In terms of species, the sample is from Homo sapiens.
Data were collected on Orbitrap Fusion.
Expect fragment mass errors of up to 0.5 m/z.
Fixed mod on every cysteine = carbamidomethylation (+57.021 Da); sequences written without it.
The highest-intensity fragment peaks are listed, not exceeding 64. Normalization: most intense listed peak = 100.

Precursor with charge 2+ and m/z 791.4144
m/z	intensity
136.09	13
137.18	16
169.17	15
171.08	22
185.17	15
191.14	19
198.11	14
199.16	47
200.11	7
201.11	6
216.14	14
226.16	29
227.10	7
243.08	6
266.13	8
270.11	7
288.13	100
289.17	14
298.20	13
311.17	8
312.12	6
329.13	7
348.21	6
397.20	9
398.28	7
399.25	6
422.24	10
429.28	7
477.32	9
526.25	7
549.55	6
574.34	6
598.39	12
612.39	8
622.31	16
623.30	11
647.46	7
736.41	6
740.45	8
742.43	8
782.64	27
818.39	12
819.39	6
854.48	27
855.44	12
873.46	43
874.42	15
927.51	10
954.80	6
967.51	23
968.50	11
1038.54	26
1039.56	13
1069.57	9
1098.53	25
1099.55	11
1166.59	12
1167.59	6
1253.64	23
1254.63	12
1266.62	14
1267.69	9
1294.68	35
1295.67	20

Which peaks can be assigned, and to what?
185.17 → y1
198.11 → b2-H2O
199.16 → b2-NH3
216.14 → b2
298.20 → y2
311.17 → b3-H2O
329.13 → b3
526.25 → b5-H2O
598.39 → b6-NH3
612.39 → y5
740.45 → y6
782.64 → prec-H2O^2
854.48 → y7
855.44 → y7 isotope
967.51 → y8
968.50 → y8 isotope
1038.54 → y9
1039.56 → y9 isotope
1166.59 → y10
1167.59 → y10 isotope
1253.64 → y11
1254.63 → y11 isotope
1266.62 → b12-H2O
1267.69 → b12-H2O isotope

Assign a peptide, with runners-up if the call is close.
1. QSLSQALNQNAELR[Label:13C(6)15N(4)], probability 99%

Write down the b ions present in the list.
b2 and b3.

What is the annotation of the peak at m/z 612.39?
It is y5 at m/z 612.39: the last 5 residues (NAELR), charge 1+.

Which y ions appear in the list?
y1, y2, y5, y6, y7, y8, y9, y10 and y11.